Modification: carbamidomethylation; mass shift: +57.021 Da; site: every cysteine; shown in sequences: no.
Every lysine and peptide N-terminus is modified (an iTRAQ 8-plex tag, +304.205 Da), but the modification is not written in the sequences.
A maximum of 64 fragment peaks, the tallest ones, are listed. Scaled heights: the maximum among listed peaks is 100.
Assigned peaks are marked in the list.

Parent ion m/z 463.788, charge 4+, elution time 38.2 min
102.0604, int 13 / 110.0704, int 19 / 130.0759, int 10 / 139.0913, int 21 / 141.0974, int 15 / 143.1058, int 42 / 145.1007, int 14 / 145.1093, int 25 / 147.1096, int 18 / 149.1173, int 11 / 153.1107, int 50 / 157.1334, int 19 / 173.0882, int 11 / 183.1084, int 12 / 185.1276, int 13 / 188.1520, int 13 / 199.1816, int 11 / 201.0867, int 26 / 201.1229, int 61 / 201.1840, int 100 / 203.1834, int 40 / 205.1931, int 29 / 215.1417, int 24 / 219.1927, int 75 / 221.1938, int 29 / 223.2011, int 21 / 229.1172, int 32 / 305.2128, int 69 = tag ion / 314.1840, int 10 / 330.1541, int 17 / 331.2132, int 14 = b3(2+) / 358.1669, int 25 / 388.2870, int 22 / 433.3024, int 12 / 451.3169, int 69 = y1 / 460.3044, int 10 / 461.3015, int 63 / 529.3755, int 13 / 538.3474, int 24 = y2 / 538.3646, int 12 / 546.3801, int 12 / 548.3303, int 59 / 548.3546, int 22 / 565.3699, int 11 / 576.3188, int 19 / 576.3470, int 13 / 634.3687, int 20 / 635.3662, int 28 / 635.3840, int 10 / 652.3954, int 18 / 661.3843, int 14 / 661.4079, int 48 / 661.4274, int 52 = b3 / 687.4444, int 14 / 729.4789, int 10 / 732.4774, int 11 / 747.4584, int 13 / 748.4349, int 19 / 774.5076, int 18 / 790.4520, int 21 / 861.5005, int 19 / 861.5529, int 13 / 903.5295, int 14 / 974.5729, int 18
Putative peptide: IRSATALSIPSK
Estimated confidence: fairly high, 90%
Modified residues: only the fixed ones
Molecular formula: C68[13C]14H146N22[15N]2O23
Theoretical neutral mass: 1851.1403 Da
Backbone bonds with an ion: 3 of 11
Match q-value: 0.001
Source protein: HEAT repeat-containing protein 6 (HEATR6, A0ABI7ZVD1)
Protein positions: 1074-1085
Species: Felis catus
Order not shown by the fragments: I1-S3, A4-P10

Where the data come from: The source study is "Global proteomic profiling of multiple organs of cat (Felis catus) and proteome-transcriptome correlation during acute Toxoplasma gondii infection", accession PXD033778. The origin of the sample is Felis catus. The sample: time: 7 days post-infection. Enzymatic digestion was performed using trypsin. Run on TripleTOF 5600.